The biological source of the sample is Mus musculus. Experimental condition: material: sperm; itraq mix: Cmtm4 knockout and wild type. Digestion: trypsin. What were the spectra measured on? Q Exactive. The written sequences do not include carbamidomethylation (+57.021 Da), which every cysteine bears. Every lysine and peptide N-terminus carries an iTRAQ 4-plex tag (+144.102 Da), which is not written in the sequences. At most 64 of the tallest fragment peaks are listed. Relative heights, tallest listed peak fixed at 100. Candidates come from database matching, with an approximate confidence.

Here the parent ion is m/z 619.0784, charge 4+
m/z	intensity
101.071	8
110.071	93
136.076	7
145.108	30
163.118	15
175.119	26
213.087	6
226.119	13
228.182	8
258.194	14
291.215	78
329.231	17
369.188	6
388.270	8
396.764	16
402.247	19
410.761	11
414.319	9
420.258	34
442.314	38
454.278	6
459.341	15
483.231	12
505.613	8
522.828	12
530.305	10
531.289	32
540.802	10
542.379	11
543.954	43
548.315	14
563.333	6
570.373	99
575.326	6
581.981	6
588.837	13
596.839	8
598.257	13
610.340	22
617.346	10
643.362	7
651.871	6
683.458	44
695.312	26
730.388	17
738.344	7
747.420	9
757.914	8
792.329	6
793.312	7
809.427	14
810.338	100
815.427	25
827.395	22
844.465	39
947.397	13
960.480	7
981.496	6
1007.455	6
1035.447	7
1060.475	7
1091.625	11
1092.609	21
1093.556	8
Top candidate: LALQLHPDRNPDDPQAQEK [almost certain, 99%]
Mods: only the fixed ones
Calculated mass: 2472.2965 Da
Backbone bonds with an ion: 12 of 18
Protein's organism: Mus musculus
Measured neutral mass: 2472.284 Da
Peaks accounted for: 101.071: Q immonium, 110.071: H immonium, 145.108: intact tag, 213.087: PD internal, 226.119: PQ internal, 258.194: b1, 291.215: y1, 329.231: b2, 369.188: PDR internal, 402.247: y2-H2O, 410.761: b6^2, 414.319: a3, 420.258: y2, 442.314: b3, 483.231: PDRN internal, 505.613: b12^3, 530.305: y3-H2O, 531.289: y3-NH3, 542.379: a4, 543.954: b13^3, 548.315: y3, 570.373: b4, 643.362: b10-NH3^2, 651.871: b10^2, 683.458: b5, 695.312: PDRNPD internal, 730.388: y5-NH3, 757.914: b12^2, 815.427: b13^2, 827.395: y13^2, 844.465: y6